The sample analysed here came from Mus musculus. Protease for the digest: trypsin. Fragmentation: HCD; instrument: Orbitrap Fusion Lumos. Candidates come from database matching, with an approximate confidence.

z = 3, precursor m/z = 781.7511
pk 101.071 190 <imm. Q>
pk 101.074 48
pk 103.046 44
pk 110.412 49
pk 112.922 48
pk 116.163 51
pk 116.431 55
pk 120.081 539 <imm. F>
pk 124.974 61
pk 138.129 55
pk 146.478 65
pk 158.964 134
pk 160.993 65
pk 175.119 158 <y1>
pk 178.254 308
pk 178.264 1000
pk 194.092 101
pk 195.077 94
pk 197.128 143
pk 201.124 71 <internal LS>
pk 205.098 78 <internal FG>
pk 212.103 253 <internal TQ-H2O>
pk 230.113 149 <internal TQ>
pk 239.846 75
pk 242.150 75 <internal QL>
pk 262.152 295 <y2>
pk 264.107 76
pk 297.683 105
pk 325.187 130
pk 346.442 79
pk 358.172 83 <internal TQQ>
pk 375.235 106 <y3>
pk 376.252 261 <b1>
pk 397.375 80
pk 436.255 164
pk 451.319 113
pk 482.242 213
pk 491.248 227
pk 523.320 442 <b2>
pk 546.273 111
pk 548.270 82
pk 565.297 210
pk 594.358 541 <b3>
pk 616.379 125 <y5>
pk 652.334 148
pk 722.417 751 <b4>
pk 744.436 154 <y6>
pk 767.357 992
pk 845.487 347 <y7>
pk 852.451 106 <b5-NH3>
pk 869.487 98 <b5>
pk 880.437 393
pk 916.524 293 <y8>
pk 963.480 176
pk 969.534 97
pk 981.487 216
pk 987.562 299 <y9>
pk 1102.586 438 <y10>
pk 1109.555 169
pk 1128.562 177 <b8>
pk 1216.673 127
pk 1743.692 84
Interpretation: [TMTpro]-AFAQFGSDLDAATQQLLSR
ID confidence: 0.99
Chemical formula: C97[13C]7H164N26[15N]2O33
Precursor mass error: +5.3 ppm
Backbone bonds with an ion: 15 of 18
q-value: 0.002
Source protein: ATP synthase F(1) complex subunit alpha, mitochondrial (Atp5f1a, Q03265)
Taxon: Mus musculus
Termini: one end was not made by the enzyme
Order not shown by the fragments: G6-D8, Q15-L16